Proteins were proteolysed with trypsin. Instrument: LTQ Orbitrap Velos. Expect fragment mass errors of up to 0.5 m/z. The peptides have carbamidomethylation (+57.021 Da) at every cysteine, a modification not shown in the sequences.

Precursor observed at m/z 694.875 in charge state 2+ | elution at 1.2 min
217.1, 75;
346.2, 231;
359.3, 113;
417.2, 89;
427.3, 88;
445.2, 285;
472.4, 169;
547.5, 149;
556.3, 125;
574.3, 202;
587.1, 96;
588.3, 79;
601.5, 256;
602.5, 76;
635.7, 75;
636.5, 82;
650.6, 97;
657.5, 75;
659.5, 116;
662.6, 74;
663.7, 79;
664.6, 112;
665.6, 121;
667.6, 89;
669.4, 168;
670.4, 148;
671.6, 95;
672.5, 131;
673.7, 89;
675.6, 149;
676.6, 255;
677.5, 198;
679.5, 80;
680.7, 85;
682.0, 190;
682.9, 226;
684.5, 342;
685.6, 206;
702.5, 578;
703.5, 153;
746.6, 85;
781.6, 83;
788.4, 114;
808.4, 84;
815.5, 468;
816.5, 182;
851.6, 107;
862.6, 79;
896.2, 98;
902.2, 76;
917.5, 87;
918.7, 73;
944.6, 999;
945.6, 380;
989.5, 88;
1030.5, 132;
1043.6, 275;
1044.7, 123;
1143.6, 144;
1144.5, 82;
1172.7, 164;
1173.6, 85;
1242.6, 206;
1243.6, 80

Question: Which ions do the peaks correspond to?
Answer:
217.1: b2
346.2: b3
359.3: y3
417.2: a4
427.3: b4-H2O
445.2: b4
472.4: y4
556.3: b5-H2O
574.3: b5
587.1: y10 2+
601.5: y5
602.5: y5 13C
669.4: b6-H2O
702.5: y6
703.5: y6 13C
788.4: b7
815.5: y7
816.5: y7 13C
917.5: b8
944.6: y8
945.6: y8 13C
1030.5: b9
1043.6: y9
1044.7: y9 13C
1143.6: b10
1144.5: b10 13C
1172.7: y10
1173.6: y10 13C
1242.6: b11
1243.6: b11 13C

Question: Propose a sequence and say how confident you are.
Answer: TDEVEITEILVK
How sure: confident, 99%

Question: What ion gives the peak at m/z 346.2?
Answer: It is b3 at m/z 346.2: the first 3 residues (TDE), charge 1+.

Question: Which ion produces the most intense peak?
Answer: The signal at m/z 944.6 is annotated y8: the last 8 residues (EITEILVK), charge 1+.